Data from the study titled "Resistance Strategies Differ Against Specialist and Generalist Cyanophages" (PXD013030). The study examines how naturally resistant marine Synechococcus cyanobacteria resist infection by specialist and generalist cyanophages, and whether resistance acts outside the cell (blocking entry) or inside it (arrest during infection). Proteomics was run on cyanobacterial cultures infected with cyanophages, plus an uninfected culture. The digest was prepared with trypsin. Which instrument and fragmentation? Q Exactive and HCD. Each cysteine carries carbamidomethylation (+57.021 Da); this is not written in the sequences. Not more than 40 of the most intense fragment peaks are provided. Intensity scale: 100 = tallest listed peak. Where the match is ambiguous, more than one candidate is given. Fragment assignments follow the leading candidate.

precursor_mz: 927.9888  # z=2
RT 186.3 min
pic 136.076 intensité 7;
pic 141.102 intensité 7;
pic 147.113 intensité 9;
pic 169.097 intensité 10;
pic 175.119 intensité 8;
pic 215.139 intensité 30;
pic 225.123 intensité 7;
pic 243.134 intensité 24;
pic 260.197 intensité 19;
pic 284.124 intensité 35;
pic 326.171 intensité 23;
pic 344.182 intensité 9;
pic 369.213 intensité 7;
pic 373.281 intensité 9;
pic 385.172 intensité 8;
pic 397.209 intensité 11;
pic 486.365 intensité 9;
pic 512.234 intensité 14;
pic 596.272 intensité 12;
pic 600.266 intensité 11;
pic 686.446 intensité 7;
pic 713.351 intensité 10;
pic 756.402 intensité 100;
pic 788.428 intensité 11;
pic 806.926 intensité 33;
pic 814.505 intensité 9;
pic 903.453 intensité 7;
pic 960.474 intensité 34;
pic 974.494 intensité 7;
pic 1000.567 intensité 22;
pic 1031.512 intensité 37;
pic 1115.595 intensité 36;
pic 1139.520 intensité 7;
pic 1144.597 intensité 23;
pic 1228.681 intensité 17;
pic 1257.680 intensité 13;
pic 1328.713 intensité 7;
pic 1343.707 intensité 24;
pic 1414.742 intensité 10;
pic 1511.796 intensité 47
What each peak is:
ion	m/z
internal-PA-CO	141.102
y1	147.113
internal-PA	169.097
a2	215.139
b2-H2O	225.123
b2	243.134
y2	260.197
internal-PAD	284.124
b3-H2O	326.171
b3	344.182
y3	373.281
internal-TPAD	385.172
internal-PADL	397.209
y4	486.365
internal-PADLD	512.234
y6	686.446
y14 2+	756.402
y15 2+	806.926
y7	814.505
y9	1000.567
y10	1115.595
y11	1228.681
y12	1343.707
y13	1414.742
y14	1511.796
Ranked matches:
* EITPADLDADQAELILK (confident)
Formula: C81H135N19O30
Monoisotopic mass: 1853.9622 Da
Error: +0.4 ppm
Share of listed intensity explained: 72%
Backbone bonds with an ion: 13 of 16
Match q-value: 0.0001
Neutral mass: 1853.963 Da
Order not fixed by the main ion series: E1-I2, A9-D10, A12-E13